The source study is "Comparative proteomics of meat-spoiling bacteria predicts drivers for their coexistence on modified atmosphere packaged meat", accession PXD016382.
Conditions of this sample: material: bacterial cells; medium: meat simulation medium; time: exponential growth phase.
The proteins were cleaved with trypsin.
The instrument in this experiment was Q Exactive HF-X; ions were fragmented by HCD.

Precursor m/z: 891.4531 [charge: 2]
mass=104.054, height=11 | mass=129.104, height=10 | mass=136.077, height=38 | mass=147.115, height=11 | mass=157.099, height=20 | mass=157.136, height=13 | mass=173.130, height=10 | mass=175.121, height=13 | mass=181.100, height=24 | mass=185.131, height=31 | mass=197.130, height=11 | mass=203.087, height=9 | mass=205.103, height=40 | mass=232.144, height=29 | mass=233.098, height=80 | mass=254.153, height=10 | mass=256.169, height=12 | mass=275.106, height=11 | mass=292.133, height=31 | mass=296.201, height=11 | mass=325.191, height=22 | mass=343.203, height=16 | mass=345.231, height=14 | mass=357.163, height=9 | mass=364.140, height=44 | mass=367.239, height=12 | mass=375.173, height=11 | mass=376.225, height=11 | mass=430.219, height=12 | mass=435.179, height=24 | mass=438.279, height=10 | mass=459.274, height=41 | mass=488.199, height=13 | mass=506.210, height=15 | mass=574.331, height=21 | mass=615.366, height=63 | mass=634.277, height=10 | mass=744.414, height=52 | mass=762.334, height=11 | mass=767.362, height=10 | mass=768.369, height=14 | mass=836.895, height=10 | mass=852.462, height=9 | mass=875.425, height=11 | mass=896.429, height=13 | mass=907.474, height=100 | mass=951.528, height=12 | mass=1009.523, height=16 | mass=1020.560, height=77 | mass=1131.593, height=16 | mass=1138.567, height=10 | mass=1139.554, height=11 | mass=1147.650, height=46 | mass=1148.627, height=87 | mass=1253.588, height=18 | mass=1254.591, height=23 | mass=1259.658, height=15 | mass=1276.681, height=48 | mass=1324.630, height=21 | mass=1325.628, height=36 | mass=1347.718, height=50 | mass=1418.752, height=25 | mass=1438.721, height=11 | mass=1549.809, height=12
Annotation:
- 175.121: y1 +R
- 232.144: y2 +G
- 345.231: y3 +L
- 459.274: y4 +N
- 615.366: y6 +GV
- 744.414: y7 +E
- 907.474: y8 +Y
- 1020.560: y9 +L
- 1148.627: y10 +Q
- 1276.681: y11 +Q
- 1347.718: y12 +A
- 1418.752: y13 +A
- 1549.809: y14 +M
- 233.098: b2 +TM
- 364.140: b3 +M
- 435.179: b4 +A
- 634.277: b6 +AQ
- 762.334: b7 +Q
- 875.425: b8 +L
- 1131.593: y10-NH3
- 1259.658: y11-NH3
- 205.103: a2
- 129.104: int. GV-CO
- 157.099: int. GV
- 203.087: int. MA
- 104.054: imm M
- 136.077: imm Y
Sequence: TMMAAQQLYEGVNLGR
Assignment confidence: 0.99
PTMs: none
Monoisotopic mass: 1780.8600 Da
Precursor mass error: +17.7 ppm
Share of listed intensity explained: 62%
Bond coverage: 13 of 15
Neutral mass: 1780.892 Da